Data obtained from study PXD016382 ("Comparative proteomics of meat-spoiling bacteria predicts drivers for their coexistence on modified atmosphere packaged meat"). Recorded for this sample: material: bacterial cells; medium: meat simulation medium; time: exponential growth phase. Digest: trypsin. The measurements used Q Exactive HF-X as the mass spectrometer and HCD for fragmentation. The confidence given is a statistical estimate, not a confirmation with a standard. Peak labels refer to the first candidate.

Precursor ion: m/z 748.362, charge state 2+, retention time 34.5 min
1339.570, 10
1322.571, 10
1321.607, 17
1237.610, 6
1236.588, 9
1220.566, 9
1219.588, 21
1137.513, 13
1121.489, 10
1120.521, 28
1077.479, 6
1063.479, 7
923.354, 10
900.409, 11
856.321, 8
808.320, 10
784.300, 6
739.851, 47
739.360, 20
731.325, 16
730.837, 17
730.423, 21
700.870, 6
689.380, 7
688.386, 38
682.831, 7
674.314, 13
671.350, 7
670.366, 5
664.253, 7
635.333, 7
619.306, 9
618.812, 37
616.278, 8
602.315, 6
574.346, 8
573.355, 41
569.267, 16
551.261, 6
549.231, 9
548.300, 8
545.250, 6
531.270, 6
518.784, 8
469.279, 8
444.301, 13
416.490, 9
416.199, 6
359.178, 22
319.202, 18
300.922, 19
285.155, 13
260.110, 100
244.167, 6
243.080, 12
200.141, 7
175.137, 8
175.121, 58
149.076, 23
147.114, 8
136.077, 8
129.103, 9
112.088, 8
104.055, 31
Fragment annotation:
mz,ion
104.06,immonium M
112.09,immonium R-NH3
136.08,immonium Y
175.12,y1+
243.08,b2-NH3+
260.11,b2+
285.16,int(QVG)
359.18,b3+
416.20,b4+
444.30,y3+
569.27,y9++
573.36,y4+
618.81,y10++
670.37,y5-H2O+
671.35,y5-NH3+
674.31,y11-NH3++
682.83,y11++
688.39,y5+
739.36,precursor-H2O++
739.85,precursor-NH3++
808.32,b7+
900.41,y7-NH3+
923.35,b8+
1063.48,y8-NH3+
1120.52,y9-NH3+
1137.51,y9+
1219.59,y10-NH3+
1236.59,y10+
1321.61,b11+
Assignment: MQVGYNDDEIRR
Conf.: 99%
Alternatives: none
Mods: none
Elemental formula: C61H98N20O22S
Theoretical neutral mass: 1494.6885 Da
Explained intensity: 65%
Bond coverage: 8 of 11
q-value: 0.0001
Observed mass: 1494.709 Da